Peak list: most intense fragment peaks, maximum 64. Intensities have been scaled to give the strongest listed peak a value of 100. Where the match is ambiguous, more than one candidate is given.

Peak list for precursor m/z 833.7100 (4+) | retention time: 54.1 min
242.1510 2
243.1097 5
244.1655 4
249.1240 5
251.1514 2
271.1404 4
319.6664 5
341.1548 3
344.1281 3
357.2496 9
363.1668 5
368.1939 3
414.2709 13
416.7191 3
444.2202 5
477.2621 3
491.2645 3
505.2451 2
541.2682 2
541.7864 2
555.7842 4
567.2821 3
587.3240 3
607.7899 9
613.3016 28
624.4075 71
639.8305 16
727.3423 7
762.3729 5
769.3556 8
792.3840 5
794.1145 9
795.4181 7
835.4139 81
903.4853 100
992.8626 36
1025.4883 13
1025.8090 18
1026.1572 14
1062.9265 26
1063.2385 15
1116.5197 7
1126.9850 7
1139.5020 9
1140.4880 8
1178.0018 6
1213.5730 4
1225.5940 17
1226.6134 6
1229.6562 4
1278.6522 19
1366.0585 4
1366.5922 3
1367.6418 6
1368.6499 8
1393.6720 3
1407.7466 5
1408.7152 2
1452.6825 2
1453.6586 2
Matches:
  REGTPPPPPPPRDLTETYKPRPLDPLGPLK	90%
Modified residues: none; Calculated mass: 3330.8088 Da; Explained intensity: 17%; Backbone bonds with an ion: 8 of 29; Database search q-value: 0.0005; Species: Mus musculus; Order taken from the database: R1-T4, P9-D24, P25-L26, P28-K30
Peak identities: 357.2496 y3, 414.2709 y4, 624.4075 y6, 444.2202 b4, 541.2682 b5, 271.1404 b5(2+), 319.6664 b6(2+), 368.1939 b7(2+), 416.7191 b8(2+)

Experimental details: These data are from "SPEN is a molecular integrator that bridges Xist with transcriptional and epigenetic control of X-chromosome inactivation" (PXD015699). The specimen is from Mus musculus. Experimental condition: material: nuclear extract; extract: GFP-trap immunoprecipitate. Protease used: trypsin. The measurements used Q Exactive HF-X as the mass spectrometer and HCD for fragmentation.